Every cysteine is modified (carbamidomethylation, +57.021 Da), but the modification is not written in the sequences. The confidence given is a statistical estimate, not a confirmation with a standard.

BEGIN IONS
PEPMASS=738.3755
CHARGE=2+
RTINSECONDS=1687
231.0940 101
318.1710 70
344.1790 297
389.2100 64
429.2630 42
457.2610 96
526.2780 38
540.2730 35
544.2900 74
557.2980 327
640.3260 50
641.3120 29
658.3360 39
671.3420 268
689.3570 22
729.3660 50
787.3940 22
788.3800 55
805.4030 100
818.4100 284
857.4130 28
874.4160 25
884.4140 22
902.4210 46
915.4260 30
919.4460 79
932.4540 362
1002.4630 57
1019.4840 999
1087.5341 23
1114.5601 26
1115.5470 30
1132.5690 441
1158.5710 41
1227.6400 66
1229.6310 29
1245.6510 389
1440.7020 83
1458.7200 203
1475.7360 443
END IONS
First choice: TELLSNFNPAAGNK
Posterior probability: 99%
Mods: none; Calculated mass: 1474.7416 Da; Bond coverage: 9 of 13; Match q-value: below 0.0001; Protein match: Mitochondrial outer membrane protein porin (PDIGIT_LOCUS11759, A0A9W4XNQ1); Protein's organism: Periconia digitata; Order not fixed by the main ion series: T1-E2, P9-A10, G12-K14
Fragment matches: 1019.4840 [y10]; 1475.7360 [precursor]; 1132.5690 [y11]; 1245.6510 [y12]; 932.4540 [y9]; 557.2980 [y6]; 344.1790 [b3]; 818.4100 [y8]; 671.3420 [y7]; 231.0940 [b2]; 805.4030 [b7]; 457.2610 [b4]; 919.4460 [b8]; 544.2900 [b5]; 318.1710 [y3]; 1227.6400 [y12-H2O]; 389.2100 [y4]; 1002.4630 [y10-NH3]; 788.3800 [b7-NH3]; 640.3260 [b6-H2O]; 729.3660 [precursor-H2O++]; 902.4210 [b8-NH3]; 1158.5710 [b11]; 658.3360 [b6]; 526.2780 [b5-H2O]; 540.2730 [y6-NH3]; 1115.5470 [y11-NH3]; 915.4260 [y9-NH3]; 641.3120 [b6-NH3]; 1114.5601 [y11-H2O]; 1087.5341 [b10]; 787.3940 [b7-H2O]

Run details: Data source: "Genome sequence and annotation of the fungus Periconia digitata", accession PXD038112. The biological source of the sample is Periconia digitata. Recorded for this sample: strain: Y3 (CNCM I-4278); material: mycelium. Digested with trypsin. Instrument of acquisition: timsTOF Pro.